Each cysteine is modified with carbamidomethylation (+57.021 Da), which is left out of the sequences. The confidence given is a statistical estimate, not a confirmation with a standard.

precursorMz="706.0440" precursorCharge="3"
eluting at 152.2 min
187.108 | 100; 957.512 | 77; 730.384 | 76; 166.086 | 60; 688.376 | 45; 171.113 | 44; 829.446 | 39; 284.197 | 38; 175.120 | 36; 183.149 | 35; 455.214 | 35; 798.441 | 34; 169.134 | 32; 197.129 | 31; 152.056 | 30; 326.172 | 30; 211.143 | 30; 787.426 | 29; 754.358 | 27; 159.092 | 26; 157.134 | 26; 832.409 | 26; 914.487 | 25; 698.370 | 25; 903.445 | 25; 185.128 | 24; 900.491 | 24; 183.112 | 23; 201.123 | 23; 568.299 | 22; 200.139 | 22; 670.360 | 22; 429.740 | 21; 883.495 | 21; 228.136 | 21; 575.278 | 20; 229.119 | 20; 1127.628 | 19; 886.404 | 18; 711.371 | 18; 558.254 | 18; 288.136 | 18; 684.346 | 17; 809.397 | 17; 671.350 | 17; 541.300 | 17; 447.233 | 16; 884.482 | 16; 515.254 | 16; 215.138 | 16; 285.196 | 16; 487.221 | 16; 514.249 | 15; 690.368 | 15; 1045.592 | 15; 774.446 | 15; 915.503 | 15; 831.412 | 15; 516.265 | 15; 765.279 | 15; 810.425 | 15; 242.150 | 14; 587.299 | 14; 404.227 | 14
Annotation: {"y9": 957.512, "y6": 730.384, "b6": 688.376, "y7": 829.446, "int AIV": 284.197, "y1": 175.120, "y16-NH3++": 798.441, "b7": 787.426, "y8": 900.491, "a2": 200.139, "b6-H2O": 670.360, "b2": 228.136, "b5": 575.278, "y11": 1127.628, "b5-NH3": 558.254, "b6-NH3": 671.350, "b4-NH3": 487.221, "int IGA": 242.150}
Candidate sequences:
1. QVEFAIVAMGIGAVGQQLER, confident, 99%
Modified residues: none; Chemical formula: C93H154N26O28S; Error: -2.1 ppm; Intensity explained: 34%; Protein match: Replication restart protein PriB (priB, Q1LLW9); Taxon: Cupriavidus metallidurans; Observed mass: 2115.110 Da

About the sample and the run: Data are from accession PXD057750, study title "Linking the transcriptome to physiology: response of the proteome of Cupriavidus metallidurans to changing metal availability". Organism: Cupriavidus metallidurans CH34. Recorded for this sample: medium: Tris-buffered mineral salt medium with sodium gluconate. The protein sample was treated with trypsin for digestion. Spectra were recorded on Orbitrap Exploris 480 using HCD fragmentation.